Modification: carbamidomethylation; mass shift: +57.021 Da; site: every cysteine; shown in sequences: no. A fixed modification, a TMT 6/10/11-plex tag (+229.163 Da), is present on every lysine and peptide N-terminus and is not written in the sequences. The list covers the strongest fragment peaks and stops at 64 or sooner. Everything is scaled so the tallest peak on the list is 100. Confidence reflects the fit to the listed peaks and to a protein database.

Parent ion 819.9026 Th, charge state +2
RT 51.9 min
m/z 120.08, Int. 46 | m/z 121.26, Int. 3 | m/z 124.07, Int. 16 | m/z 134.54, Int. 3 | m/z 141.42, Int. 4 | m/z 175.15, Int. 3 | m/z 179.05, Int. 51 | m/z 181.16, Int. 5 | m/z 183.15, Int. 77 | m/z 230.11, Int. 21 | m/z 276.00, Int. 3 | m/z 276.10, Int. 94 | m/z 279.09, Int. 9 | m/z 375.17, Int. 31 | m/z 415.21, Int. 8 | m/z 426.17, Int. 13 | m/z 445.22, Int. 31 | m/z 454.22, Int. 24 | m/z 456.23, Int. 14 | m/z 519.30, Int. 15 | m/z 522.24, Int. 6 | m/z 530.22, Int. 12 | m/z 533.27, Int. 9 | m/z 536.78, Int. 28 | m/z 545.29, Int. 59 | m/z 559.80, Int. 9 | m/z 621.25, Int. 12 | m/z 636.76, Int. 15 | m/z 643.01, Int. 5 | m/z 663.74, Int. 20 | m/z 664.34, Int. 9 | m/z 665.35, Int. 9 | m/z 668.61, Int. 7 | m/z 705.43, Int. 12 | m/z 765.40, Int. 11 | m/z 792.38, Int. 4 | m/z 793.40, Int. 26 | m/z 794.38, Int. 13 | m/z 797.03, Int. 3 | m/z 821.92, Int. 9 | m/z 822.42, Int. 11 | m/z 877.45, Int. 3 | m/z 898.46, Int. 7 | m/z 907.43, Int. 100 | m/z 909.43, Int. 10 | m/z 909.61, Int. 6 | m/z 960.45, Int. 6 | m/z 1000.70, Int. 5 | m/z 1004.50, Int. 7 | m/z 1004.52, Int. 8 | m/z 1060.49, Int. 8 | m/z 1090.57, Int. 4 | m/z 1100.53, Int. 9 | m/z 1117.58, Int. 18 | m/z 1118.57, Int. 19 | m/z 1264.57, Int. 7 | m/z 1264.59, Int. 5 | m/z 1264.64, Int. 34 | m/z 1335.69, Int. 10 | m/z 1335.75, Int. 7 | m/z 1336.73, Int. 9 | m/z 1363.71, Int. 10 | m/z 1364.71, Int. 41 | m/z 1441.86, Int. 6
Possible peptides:
1) FGTEENPIFVPC (99%)
PTMs: only the fixed ones | Chemical formula: C72[13C]4H112N15[15N]O22S | Explained intensity: 41% | Bond coverage: 8 of 11 | Precursor neutral mass: 1637.791 Da
What each peak is:
179.05 → y1
276.10 → y2
375.17 → y3
522.24 → y4
664.34 → b4
793.40 → b5
907.43 → b6
1004.50 → b7
1117.58 → b8
1264.64 → b9
1363.71 → b10
1100.53 → b8-17
765.40 → a5
120.08 → F immonium

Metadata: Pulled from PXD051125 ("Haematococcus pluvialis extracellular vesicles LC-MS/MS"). EVs isolated from culture medium; proteins extracted with an exosome protein kit, reduced with DTT, alkylated with iodoacetamide, trypsin digested, C18 desalted, TMT labelled, HPLC fractionated, LC-MS/MS, MaxQuant. Recorded for this sample: organism: Haematococcus pluvialis; material: extracellular vesicles from culture medium; treatment: high light (350 µmol/m2/s) and sodium acetate (45 mM) stress; extract: exosome protein extraction kit, tryptic peptides; method: TMT labelling, HPLC fractionation, LC-MS/MS. The proteins were cleaved with trypsin.